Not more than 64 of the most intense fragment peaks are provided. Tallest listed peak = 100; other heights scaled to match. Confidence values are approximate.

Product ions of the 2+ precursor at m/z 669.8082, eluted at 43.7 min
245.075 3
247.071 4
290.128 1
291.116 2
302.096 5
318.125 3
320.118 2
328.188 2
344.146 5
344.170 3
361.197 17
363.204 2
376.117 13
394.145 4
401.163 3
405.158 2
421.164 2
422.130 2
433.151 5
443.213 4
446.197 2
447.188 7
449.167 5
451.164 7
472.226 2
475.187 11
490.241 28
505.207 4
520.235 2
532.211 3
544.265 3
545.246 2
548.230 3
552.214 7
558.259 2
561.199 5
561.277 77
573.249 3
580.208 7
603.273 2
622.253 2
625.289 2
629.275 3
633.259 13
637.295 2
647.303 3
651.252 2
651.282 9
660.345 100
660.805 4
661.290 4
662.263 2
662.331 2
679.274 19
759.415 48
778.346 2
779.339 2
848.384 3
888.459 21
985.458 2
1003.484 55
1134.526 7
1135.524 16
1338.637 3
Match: GFMDEVVAEWR
Confidence: high
Other contenders: none in contention
Modifications: none; Calculated mass: 1337.6074 Da; Precursor error: -4.2 ppm; Bond coverage: 8 of 10; Measured neutral mass: 1337.602 Da; Residues whose order the peaks leave open: G1-F2, W10-R11
Peak labels:
| m/z | ion |
|---|---|
| 245.075 | internal DE |
| 318.125 | b3-H2O+ |
| 328.188 | internal EVV |
| 344.146 | internal DEV |
| 344.170 | y2-NH3+ |
| 361.197 | y2+ |
| 376.117 | internal MDE |
| 394.145 | internal FMD |
| 433.151 | b4-H2O+ |
| 443.213 | internal DEVV |
| 451.164 | b4+ |
| 472.226 | y3-H2O+ |
| 475.187 | internal MDEV |
| 490.241 | y3+ |
| 552.214 | a5+ |
| 561.277 | y4+ |
| 580.208 | b5+ |
| 651.282 | a6+ |
| 660.345 | y5+ |
| 660.805 | precursor-H2O++ |
| 679.274 | b6+ |
| 759.415 | y6+ |
| 778.346 | b7+ |
| 888.459 | y7+ |
| 1003.484 | y8+ |
| 1134.526 | y9+ |

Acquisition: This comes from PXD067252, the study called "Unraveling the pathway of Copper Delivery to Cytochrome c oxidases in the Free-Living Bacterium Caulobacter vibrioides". The biological material was derived from Caulobacter vibrioides NA1000. Sample details: strain: NA1000; material: whole cells. Proteolysis was carried out with trypsin. Acquired on timsTOF Pro.